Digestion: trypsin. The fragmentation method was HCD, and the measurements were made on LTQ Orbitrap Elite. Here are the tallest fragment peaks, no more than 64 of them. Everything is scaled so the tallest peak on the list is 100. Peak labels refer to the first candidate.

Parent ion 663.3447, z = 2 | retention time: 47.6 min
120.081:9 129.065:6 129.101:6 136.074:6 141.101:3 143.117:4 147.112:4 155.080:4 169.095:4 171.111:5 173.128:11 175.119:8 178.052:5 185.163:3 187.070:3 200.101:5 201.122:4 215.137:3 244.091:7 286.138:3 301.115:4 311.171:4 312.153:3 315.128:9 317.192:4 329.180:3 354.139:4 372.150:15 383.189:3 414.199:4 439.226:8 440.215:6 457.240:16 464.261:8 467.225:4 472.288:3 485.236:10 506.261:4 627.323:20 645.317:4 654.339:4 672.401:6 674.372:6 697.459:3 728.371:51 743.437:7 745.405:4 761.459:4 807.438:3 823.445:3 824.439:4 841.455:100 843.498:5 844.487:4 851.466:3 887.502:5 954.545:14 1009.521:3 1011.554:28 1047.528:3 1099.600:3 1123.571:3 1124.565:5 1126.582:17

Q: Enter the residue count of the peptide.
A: 13 amino acid residues.

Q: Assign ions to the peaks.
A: y1 = 175.119; y3 = 317.192; y4 = 464.261; y5 = 627.323; y6 = 728.371; y7 = 841.455; y8 = 954.545; y9 = 1011.554; y10 = 1126.582; b2 = 129.065; b3 = 200.101; b4 = 315.128; b5 = 372.150; b6 = 485.236; y7-H2O = 823.445; y7-NH3 = 824.439; b5-H2O = 354.139; b6-H2O = 467.225; a6 = 457.240; p-H2O++ = 654.339; GI-CO internal = 143.117; GI internal = 171.111; AD internal = 187.070; LT internal = 215.137; GAD internal = 244.091; DGI internal = 286.138; GADG internal = 301.115; Imm-F = 120.081; Imm-Y = 136.074

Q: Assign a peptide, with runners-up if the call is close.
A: AGADGILTYFAAR
Probability: 0.99

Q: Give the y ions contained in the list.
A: y1, y3, y4, y5, y6, y7, y8, y9 and y10.

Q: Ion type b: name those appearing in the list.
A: b2, b3, b4, b5 and b6.

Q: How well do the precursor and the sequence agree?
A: -2.0 ppm, based on a calculated m/z of 663.3461.

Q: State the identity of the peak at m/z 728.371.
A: The ion at m/z 728.371 is y6, corresponding to the last 6 residues (TYFAAR), charge 1+.